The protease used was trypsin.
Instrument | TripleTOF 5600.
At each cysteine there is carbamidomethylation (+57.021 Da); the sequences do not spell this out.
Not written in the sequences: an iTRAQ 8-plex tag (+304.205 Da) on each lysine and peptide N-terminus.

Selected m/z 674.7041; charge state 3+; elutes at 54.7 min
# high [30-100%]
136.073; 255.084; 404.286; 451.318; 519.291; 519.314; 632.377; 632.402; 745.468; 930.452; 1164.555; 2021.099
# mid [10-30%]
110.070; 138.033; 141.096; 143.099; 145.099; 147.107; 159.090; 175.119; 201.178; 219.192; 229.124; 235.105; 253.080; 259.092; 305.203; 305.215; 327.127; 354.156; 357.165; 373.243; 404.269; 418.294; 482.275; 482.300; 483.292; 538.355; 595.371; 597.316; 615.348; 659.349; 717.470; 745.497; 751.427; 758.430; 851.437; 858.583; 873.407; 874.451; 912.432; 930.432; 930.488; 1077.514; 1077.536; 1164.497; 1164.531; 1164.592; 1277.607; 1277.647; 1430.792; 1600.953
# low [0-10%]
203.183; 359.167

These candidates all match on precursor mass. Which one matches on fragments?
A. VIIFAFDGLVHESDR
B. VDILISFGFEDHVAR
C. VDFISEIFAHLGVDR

Candidate B. b and y ions matched to peaks: 2 for A, 12 for B and 3 for C.

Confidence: very high
Explained peaks: 110.070 immonium H, 175.119 y1, 305.215 tag ion, 404.286 b1, 482.275 y4, 519.314 b2, 597.316 y5, 632.402 b3, 745.468 b4, 858.583 b5, 873.407 y7, 912.432 y8-18, 930.452 y8, 1077.514 y9, 1164.555 y10, 1277.647 y11